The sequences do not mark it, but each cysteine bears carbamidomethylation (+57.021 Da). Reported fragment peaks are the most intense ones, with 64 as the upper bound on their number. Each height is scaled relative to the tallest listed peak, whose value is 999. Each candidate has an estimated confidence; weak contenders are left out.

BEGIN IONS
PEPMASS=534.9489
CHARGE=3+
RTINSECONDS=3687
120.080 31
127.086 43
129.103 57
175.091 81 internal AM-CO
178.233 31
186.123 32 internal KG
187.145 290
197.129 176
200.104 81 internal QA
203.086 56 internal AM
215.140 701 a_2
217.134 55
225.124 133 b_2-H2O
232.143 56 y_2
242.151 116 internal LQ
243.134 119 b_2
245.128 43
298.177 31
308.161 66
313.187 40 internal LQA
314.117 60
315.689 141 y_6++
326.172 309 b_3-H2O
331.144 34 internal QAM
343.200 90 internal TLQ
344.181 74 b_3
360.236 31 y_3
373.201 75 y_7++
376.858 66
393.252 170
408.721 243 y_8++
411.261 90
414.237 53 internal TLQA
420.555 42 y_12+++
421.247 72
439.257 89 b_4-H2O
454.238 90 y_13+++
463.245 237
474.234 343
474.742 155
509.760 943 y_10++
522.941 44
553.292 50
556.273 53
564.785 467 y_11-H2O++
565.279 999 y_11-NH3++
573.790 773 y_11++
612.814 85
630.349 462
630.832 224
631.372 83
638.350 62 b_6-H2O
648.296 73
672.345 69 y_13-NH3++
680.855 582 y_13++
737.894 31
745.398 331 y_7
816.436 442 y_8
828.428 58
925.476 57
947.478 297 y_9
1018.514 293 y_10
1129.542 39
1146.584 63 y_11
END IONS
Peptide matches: {"ELTLQAMADGVNKGR": "99%"}
Modifications: none | Monoisotopic mass: 1601.8195 Da | Precursor error: +3.3 ppm | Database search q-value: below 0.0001 | Species: Mus musculus | Residues whose order the peaks leave open: E1-L2, G10-N12, G14-R15

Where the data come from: Sampled organism(s): Mus musculus. Sample conditions: strain: MIN6; material: small extracellular vesicles from beta cells; treatment: pro-inflammatory cytokines. The digestion used trypsin. Spectra were recorded on Orbitrap Fusion Lumos using HCD fragmentation.